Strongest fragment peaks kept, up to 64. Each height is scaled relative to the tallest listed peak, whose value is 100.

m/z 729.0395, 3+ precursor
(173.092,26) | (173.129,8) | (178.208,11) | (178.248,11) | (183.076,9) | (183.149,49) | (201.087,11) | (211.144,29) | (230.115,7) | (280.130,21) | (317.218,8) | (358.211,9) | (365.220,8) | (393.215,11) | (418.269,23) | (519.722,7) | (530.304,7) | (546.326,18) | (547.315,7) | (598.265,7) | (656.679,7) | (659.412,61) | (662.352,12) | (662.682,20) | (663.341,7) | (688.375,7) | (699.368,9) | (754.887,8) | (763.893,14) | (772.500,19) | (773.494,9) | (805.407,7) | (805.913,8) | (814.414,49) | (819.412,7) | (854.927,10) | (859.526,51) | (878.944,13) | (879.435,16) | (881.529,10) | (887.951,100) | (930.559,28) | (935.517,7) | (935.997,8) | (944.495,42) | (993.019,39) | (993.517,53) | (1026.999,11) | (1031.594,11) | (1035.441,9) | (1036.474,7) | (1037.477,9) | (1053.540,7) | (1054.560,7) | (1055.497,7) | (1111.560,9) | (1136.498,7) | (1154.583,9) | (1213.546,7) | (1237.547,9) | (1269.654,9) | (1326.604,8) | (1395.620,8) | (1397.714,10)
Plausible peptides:
1. EAPLFTEQDTTASILQTGIK, carrying a sodium ion in place of a proton (+21.982 Da) at an undetermined site | high
Neutral mass: 2184.097 Da
Peak assignments:
173.092 → a2+
183.076 → b2-H2O+
183.149 → int. PL-CO
201.087 → b2+
211.144 → int. PL
230.115 → int. QT
280.130 → b3-H2O+
317.218 → y3+
358.211 → int. PLF
393.215 → b4-H2O+
418.269 → y4+
546.326 → y5+
659.412 → y6+
662.352 → y18+++
662.682 → y18+++ isotope
699.368 → y13++
754.887 → y14-H2O++
763.893 → y14++
772.500 → y7+
805.407 → y15-H2O++
805.913 → y15-NH3++
814.414 → y15++
859.526 → y8+
878.944 → y16-H2O++
879.435 → y16-NH3++
887.951 → y16++
930.559 → y9+
944.495 → y17++
993.019 → y18++
993.517 → y18++ isotope
1031.594 → y10+
1035.441 → b9-H2O+
1136.498 → b10-H2O+
1237.547 → b11-H2O+
1269.654 → y12+
1326.604 → b12+
1395.620 → b13-H2O+
1397.714 → y13+

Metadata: Sample origin: Pyropia haitanensis. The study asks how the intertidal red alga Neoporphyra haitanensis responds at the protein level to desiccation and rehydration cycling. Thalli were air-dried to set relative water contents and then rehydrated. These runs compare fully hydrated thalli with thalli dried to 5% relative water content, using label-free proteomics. Recorded for this sample: material: thalli; treatment: desiccation to 5% relative water content. Digest: trypsin. The peptide ions were fragmented by HCD; the mass spectrometer was Orbitrap Fusion Lumos.